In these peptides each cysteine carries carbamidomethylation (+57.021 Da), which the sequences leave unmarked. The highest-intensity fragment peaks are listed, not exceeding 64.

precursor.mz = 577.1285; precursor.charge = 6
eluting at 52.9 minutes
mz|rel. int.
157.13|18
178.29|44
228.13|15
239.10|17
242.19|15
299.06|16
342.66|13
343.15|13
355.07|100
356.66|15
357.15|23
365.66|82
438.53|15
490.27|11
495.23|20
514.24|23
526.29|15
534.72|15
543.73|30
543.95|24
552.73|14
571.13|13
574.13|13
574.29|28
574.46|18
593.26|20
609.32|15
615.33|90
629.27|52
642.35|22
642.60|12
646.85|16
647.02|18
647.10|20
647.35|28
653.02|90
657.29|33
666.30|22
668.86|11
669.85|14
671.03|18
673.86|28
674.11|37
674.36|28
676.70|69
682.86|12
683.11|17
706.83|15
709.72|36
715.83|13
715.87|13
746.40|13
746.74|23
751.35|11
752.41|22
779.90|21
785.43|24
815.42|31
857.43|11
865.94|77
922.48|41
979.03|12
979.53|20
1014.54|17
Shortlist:
#1 GRDANDTGSTEVQVALLTAQINHLQGHFAEHK - 0.90
Modified residues: none
Calculated mass: 3456.7134 Da
Mass error: +4.0 ppm
Matched intensity: 61%
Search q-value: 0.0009
Protein: Small ribosomal subunit protein uS15 (rpsO, Q8X9M2)
Location: 16-47
Termini: one end was not made by the enzyme
Order taken from the database: G1-N5, G8-E11, I21-K32
Interpreted peaks: y12^2 715.87, y13^2 779.90, y14^2 815.42, y14^3 543.95, y15^2 865.94, y16^2 922.48, y16^3 615.33, y17^2 979.03, y17^3 653.02, y18^2 1014.54, y18^3 676.70, y19^3 709.72, y20^3 752.41, y21^3 785.43, b5 514.24, b6 629.27, b7^2 365.66, b11^2 552.73, b13^2 666.30, b14^2 715.83, b15^2 751.35, y15-NH3^2 857.43, b7-H2O^2 356.66, b7-NH3^2 357.15, b11-H2O^2 543.73, b12-H2O^2 593.26, b13-H2O^2 657.29, b14-H2O^2 706.83, precursor-H2O^6 574.13, precursor-NH3^6 574.29, internal-VQ 228.13, precursor-NH3^6 isotope 574.46, y17^2 isotope 979.53

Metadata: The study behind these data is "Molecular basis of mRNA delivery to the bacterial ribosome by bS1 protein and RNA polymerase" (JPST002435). Taxon: Escherichia coli. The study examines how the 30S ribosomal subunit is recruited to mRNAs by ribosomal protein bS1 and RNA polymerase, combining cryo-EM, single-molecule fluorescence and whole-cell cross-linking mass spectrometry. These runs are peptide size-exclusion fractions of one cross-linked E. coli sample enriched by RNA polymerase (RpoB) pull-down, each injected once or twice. Recorded for this sample: fraction: peptide SEC fraction 7. Cleavage enzyme: trypsin. MS/MS on Orbitrap Fusion Lumos, fragmentation by HCD.